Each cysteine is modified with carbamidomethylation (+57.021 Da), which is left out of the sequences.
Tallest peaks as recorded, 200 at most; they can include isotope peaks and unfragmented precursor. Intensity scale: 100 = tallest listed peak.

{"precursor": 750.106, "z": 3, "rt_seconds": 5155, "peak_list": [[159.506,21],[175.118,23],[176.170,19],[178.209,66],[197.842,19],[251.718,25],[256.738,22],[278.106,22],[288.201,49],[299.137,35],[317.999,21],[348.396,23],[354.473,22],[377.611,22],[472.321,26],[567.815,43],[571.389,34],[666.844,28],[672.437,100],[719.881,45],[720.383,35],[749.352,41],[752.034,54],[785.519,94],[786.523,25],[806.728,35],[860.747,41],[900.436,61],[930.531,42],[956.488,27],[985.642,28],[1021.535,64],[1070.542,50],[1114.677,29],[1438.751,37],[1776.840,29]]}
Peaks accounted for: 175.118 y1+ | 288.201 y2+ | 472.321 y4+ | 571.389 y5+ | 672.437 y6+ | 785.519 y7+ | 985.642 y9+ | 1114.677 y10+ | 1021.535 b12+ | 567.815 b13++ | 666.844 b15-H2O++ | 786.523 y7+ isotope
Sequence: SALGHSIGAVGALESILTVLALR 90%
Formula: C100H174N28O30
Calculated monoisotopic mass: 2247.2951 Da
Bonds covered: 9 of 22
Protein: 3-oxoacyl-(Acyl-carrier-protein) synthase 1 KasA (kasA, I7FPP0)
Location: 341-363
Taxon: Mycolicibacterium smegmatis
Neutral mass: 2247.296 Da
Order not fixed by the main ion series: S1-A12, S15-I16, L20-A21

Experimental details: Organism of origin: Mycolicibacterium smegmatis. Conditions of this sample: material: cells; genotype: ApeB-FLAG; treatment: anhydrotetracycline induction; dose: 10 ng/mL anhydrotetracycline; time: stationary phase (24 h); medium: Middlebrook 7H9 with 0.2% glycerol and 0.05% Tween 80; extract: anti-FLAG immunoprecipitation eluate. The enzyme used for digestion was trypsin. The instrument was Orbitrap Fusion Lumos, and the fragmentation method was HCD.